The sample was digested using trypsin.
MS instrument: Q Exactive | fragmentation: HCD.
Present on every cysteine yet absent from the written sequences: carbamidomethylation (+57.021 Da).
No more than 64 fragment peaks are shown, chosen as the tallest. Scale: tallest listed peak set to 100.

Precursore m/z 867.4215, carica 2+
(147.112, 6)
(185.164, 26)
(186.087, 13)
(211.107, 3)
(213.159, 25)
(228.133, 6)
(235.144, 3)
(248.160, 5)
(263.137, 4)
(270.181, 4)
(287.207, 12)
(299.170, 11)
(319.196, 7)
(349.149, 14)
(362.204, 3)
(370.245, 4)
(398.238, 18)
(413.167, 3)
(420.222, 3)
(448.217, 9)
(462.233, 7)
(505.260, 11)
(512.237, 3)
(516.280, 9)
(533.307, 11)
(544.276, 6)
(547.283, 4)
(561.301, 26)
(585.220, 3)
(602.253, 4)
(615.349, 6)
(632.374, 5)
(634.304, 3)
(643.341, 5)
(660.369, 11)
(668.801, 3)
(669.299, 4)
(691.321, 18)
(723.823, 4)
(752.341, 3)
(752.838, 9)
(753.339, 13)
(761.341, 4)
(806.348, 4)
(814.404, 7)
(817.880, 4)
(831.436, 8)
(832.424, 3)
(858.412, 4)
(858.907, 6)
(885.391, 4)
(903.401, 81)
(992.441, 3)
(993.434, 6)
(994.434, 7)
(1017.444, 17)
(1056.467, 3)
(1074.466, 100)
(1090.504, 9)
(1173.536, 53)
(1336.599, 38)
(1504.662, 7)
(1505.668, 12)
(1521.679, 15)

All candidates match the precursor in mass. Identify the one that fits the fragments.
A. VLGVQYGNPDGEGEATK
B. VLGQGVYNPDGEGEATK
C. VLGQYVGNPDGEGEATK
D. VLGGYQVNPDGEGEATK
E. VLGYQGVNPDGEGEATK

C, namely VLGQYVGNPDGEGEATK.

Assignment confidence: near certain
Identified fragments: 147.112 [y(1)] | 185.164 [a(2)] | 186.087 [internal-GQ] | 213.159 [b(2)] | 235.144 [internal-YV-CO] | 248.160 [y(2)] | 263.137 [internal-YV] | 270.181 [b(3)] | 299.170 [internal-LGQ] | 319.196 [y(3)] | 349.149 [internal-GQY] | 370.245 [a(4)] | 398.238 [b(4)] | 448.217 [internal-GQYV] | 462.233 [internal-LGQY] | 505.260 [y(5)] | 533.307 [a(5)] | 544.276 [b(5)-NH3] | 561.301 [b(5)] | 632.374 [a(6)] | 634.304 [y(6)] | 643.341 [b(6)-NH3] | 660.369 [b(6)] | 668.801 [y(13) 2+] | 669.299 [y(13) 2+ M+1] | 691.321 [y(7)] | 723.823 [y(14)-H2O 2+] | 752.341 [y(15)-H2O 2+] | 761.341 [y(15) 2+] | 806.348 [y(8)] | 814.404 [b(8)-NH3] | 817.880 [y(16) 2+] | 831.436 [b(8)] | 858.412 [precursor-H2O 2+] | 858.907 [precursor-NH3 2+] | 885.391 [y(9)-H2O] | 903.401 [y(9)] | 1017.444 [y(10)] | 1074.466 [y(11)] | 1173.536 [y(12)] | 1336.599 [y(13)] | 1504.662 [y(15)-NH3] | 1505.668 [y(15)-NH3 M+1] | 1521.679 [y(15)]